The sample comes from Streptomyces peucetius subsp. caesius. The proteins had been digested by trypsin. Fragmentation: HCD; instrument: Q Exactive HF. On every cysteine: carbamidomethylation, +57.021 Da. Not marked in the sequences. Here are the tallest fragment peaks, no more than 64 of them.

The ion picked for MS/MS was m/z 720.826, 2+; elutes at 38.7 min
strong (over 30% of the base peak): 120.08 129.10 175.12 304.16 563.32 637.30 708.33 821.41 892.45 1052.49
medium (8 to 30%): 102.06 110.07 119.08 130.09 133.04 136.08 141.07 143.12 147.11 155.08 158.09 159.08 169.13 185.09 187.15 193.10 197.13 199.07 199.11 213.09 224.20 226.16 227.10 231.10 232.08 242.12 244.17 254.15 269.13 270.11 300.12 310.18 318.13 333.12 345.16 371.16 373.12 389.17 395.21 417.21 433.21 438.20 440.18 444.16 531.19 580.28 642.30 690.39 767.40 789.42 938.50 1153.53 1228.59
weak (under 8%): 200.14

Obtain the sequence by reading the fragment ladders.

The precursor is at m/z 720.826, its charge is 2+, and its neutral mass is 1439.637 Da.

From a start of water plus a proton (19.018), the y ions read from the C-terminal end:
y1 175.12: +156.10 = R
y2 304.16: +129.04 = E
y3 433.21: +129.05 = E
y4 580.28: +147.07 = F
y5 637.30: +57.02 = G
y6 708.33: +71.03 = A
y7 821.41: +113.08 = L/I
y8 892.45: +71.04 = A
y9 1052.49: +160.04 = C(+57.02)
y10 1153.53: +101.04 = T
Interval from the last y ion to the full peptide (MH+): 287.11 = maybe T + W; order not shown

Beginning at a proton (1.007), read the b ions from the N-terminus:
b2 159.08: +158.07 = maybe A + S, or G + T; order not shown
b4 389.17: +230.09 = maybe E + T, or M + V; order not shown

Given the precursor mass, the b ion at 159.08 and the y ion at 1153.53 break bonds that are 129.04 apart: E

Result: <158.07>ETCALAGFEER, incomplete where a mass is shown. Mass does not tell L from I, so L stands for either.

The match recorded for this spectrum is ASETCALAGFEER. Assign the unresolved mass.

158.07: AS, 158.069 by calculation
Calculated mass 1439.635 Da; observed 1439.637 Da.

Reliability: 0.99
Peak assignments: 708.33 [y6]; 637.30 [y5]; 892.45 [y8]; 821.41 [y7]; 175.12 [y1]; 1052.49 [y9]; 120.08 [imm(F)]; 304.16 [y2]; 1153.53 [y10]; 141.07 [b2-H2O]; 102.06 [imm(E)]; 270.11 [b3-H2O]; 159.08 [b2]; 213.09 [int ET-H2O]; 333.12 [int TCA]; 300.12 [int SET-H2O]; 433.21 [y3]; 580.28 [y4]; 371.16 [b4-H2O]; 232.08 [int CA]; 318.13 [int SET]; 345.16 [int CAL]; 531.19 [b5-H2O]; 231.10 [int ET]; 133.04 [imm(C(cam))]; 389.17 [b4]; 158.09 [y1-NH3]